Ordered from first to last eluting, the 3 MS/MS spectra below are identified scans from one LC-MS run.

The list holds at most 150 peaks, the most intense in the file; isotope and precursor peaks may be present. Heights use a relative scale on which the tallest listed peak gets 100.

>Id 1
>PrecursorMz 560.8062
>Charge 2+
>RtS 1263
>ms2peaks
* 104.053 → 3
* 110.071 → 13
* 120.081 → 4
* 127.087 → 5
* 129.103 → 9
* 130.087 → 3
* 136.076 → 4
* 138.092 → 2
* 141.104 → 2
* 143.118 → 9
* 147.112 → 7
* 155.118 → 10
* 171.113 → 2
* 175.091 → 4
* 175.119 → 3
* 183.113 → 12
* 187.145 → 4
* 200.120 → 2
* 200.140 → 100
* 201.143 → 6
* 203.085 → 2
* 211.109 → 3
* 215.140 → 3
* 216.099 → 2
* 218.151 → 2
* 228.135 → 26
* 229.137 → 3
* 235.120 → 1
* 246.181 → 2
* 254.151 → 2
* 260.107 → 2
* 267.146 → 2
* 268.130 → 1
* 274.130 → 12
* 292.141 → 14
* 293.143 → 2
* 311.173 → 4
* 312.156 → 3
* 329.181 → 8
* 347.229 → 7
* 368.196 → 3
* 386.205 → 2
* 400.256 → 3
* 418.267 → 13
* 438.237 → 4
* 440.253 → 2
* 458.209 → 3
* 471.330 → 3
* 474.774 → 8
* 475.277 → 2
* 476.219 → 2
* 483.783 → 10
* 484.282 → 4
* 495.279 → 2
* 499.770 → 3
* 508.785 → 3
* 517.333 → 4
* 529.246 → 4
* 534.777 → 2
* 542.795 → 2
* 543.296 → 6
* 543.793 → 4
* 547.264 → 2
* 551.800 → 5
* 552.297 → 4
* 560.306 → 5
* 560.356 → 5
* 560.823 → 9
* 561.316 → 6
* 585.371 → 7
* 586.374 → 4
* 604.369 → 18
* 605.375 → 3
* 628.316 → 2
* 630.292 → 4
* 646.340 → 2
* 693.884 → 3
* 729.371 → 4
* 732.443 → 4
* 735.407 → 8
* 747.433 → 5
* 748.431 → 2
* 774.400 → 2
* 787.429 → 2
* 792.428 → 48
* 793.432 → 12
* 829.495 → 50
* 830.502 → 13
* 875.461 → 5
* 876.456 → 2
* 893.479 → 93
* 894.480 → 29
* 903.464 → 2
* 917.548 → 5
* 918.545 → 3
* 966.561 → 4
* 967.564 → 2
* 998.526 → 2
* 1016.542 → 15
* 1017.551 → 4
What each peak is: 147.112 -> y1, 246.181 -> y2, 347.229 -> y3, 418.267 -> y4, 517.333 -> y5, 604.369 -> y6, 735.407 -> y7, 792.428 -> y8, 893.479 -> y9, 228.135 -> b2, 329.181 -> b3, 386.205 -> b4, 129.103 -> y1-18, 130.087 -> y1-17, 400.256 -> y4-18, 875.461 -> y9-18, 438.237 -> y9-18^2, 495.279 -> y10-17^2, 211.109 -> b2-17, 311.173 -> b3-18, 312.156 -> b3-17, 368.196 -> b4-18, 200.140 -> a2, 551.800 -> p-18^2, 143.118 -> int VA-28, 171.113 -> int VA, 187.145 -> int LT-28, 215.140 -> int LT, 104.053 -> imm M, 201.143 -> a2 iso1, 229.137 -> b2 iso1, 552.297 -> p-18^2 iso1, 605.375 -> y6 iso1, 793.432 -> y8 iso1, 894.480 -> y9 iso1
Candidate: NLTGMSVATVK 99%
Calculated mass: 1119.5958 Da
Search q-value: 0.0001

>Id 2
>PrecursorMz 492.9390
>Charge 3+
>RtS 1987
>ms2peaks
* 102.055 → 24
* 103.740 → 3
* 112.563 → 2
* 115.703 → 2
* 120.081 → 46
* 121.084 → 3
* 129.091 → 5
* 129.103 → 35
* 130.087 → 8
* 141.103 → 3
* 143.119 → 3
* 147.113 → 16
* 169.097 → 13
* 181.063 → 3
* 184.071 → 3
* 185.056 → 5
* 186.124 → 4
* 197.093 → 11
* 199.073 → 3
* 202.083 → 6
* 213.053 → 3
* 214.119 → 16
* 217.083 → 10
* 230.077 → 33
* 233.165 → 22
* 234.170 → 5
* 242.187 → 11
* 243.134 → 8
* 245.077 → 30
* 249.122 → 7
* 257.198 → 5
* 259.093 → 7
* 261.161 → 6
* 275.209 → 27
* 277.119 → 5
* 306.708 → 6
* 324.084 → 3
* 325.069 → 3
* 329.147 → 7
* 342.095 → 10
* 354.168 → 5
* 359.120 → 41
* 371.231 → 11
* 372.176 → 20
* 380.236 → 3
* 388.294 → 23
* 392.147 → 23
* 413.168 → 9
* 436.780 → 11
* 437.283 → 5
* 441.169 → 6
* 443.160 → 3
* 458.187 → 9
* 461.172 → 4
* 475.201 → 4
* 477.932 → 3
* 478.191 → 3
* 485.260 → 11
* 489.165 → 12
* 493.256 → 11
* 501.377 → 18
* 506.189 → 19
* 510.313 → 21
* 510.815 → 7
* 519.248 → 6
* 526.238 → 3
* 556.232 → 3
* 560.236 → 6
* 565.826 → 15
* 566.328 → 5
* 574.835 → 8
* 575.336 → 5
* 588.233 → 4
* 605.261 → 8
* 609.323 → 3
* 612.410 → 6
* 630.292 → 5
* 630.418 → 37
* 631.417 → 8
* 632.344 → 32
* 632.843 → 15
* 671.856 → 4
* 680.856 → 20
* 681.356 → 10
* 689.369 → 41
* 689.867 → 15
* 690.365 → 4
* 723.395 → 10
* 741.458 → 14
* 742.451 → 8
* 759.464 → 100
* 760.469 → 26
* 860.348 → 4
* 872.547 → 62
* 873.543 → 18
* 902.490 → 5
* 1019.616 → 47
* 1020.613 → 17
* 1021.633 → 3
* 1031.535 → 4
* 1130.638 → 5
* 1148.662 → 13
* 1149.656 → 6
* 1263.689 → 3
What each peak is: 147.113 -> y1, 275.209 -> y2, 388.294 -> y3, 501.377 -> y4, 630.418 -> y5, 759.464 -> y6, 380.236 -> y6^2, 872.547 -> y7, 436.780 -> y7^2, 1019.616 -> y8, 510.313 -> y8^2, 1148.662 -> y9, 574.835 -> y9^2, 1263.689 -> y10, 632.344 -> y10^2, 689.369 -> y11^2, 214.119 -> b2, 329.147 -> b3, 458.187 -> b4, 605.261 -> b5, 129.103 -> y1-18, 130.087 -> y1-17, 257.198 -> y2-18, 612.410 -> y5-18, 306.708 -> y5-18^2, 741.458 -> y6-18, 371.231 -> y6-18^2, 1130.638 -> y9-18, 565.826 -> y9-18^2, 680.856 -> y11-17^2, 197.093 -> b2-17, 441.169 -> b4-17, 588.233 -> b5-17, 186.124 -> a2, 202.083 -> int ND-28, 217.083 -> int DE-28, 230.077 -> int ND, 233.165 -> int FI-28, 242.187 -> int IK, 243.134 -> int IE, 245.077 -> int DE, 249.122 -> int EF-28, 259.093 -> int EE, 261.161 -> int FI, 277.119 -> int EF, 354.168 -> int IEE-18, 359.120 -> int NDE, 372.176 -> int IEE, 392.147 -> int DEF, 485.260 -> int IEEI, 506.189 -> int NDEF, 519.248 -> int EFIE, 102.055 -> imm E, 120.081 -> imm F, 121.084 -> imm F iso1, 234.170 -> int FI-28 iso1, 437.283 -> y7^2 iso1, 510.815 -> y8^2 iso1, 566.328 -> y9-18^2 iso1, 575.336 -> y9^2 iso1, 631.417 -> y5 iso1, 632.843 -> y10^2 iso1, 681.356 -> y11-17^2 iso1, 689.867 -> y11^2 iso1, 690.365 -> y11^2 iso2, 760.469 -> y6 iso1, 873.543 -> y7 iso1, 1020.613 -> y8 iso1, 1149.656 -> y9 iso1
Candidate: VNDEFIEEIIKK 99%
Calculated mass: 1475.7872 Da
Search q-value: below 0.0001

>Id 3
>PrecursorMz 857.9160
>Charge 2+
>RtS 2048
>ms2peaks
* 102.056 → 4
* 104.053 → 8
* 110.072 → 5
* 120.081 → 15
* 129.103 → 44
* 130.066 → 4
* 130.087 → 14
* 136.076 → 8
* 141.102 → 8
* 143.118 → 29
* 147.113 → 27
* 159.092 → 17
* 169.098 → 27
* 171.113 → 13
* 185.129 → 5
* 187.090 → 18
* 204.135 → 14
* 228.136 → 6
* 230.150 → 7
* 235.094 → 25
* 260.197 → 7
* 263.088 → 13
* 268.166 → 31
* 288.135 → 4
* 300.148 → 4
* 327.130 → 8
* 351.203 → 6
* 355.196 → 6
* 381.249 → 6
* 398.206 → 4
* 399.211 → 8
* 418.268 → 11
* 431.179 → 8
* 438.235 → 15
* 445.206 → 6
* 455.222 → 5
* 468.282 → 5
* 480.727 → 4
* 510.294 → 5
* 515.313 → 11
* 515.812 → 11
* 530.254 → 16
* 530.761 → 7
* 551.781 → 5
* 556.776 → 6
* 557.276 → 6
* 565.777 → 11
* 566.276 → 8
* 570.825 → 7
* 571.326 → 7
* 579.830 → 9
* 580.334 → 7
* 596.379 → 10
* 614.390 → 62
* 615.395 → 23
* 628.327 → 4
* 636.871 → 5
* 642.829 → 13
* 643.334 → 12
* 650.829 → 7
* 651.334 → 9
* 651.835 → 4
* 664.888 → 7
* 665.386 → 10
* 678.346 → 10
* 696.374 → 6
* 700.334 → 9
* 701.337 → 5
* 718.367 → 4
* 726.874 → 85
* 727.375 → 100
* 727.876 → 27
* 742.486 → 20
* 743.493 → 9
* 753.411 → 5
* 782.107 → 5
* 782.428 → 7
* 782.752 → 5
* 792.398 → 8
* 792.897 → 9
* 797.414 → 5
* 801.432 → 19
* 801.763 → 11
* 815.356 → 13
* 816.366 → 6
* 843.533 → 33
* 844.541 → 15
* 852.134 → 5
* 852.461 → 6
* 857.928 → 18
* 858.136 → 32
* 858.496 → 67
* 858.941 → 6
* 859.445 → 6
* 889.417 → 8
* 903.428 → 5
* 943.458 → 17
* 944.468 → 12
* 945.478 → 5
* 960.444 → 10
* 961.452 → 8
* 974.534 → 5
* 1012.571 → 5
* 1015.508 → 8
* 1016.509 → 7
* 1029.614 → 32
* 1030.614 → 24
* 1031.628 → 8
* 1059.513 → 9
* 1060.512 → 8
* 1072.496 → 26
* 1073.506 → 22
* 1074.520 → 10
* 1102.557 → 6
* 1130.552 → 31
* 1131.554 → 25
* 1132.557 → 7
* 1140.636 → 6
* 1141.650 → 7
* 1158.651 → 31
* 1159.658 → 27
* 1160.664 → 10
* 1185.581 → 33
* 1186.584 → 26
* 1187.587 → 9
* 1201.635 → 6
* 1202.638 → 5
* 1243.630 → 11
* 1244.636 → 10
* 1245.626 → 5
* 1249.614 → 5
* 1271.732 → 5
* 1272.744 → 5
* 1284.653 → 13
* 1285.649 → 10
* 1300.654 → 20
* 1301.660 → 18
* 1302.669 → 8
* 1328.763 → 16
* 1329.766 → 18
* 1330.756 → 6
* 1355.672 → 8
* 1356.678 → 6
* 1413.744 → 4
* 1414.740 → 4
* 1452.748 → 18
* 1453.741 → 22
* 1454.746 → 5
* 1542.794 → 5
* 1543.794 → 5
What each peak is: 147.113 -> y1, 204.135 -> y2, 351.203 -> y3, 438.235 -> y4, 700.334 -> y6, 815.356 -> y7, 943.458 -> y8, 1072.496 -> y9, 1185.581 -> y10, 1284.653 -> y11, 642.829 -> y11^2, 1355.672 -> y12, 678.346 -> y12^2, 1452.748 -> y13, 726.874 -> y13^2, 792.398 -> y14^2, 263.088 -> b2, 431.179 -> b4, 530.254 -> b5, 1015.508 -> b9, 129.103 -> y1-18, 130.087 -> y1-17, 718.367 -> y13-17^2, 235.094 -> a2, 268.166 -> int PAV, 381.249 -> int PAVI, 510.294 -> int PAVIE, 102.056 -> imm E, 104.053 -> imm M, 120.081 -> imm F, 643.334 -> y11^2 iso1, 701.337 -> y6 iso1, 727.375 -> y13^2 iso1, 727.876 -> y13^2 iso2, 792.897 -> y14^2 iso1, 816.366 -> y7 iso1, 944.468 -> y8 iso1, 945.478 -> y8 iso2, 1016.509 -> b9 iso1, 1073.506 -> y9 iso1, 1186.584 -> y10 iso1, 1187.587 -> y10 iso2, 1285.649 -> y11 iso1, 1356.678 -> y12 iso1, 1453.741 -> y13 iso1, 1454.746 -> y13 iso2
Candidate: MMPAVIEKDFDSFGK 99%
Calculated mass: 1713.8106 Da
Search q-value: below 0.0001

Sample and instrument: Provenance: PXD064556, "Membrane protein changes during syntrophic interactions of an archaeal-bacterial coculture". Organisms in this study: Nitratidesulfovibrio vulgaris str. Hildenborough and Methanococcus maripaludis S2. Experimental condition: treatment: monoculture; material: whole cells; medium: CCMA medium, anaerobic, 37 °C; time: stationary phase. Peptides were produced with trypsin as the protease. Mass spectrometer Orbitrap Exploris 480, fragmentation HCD.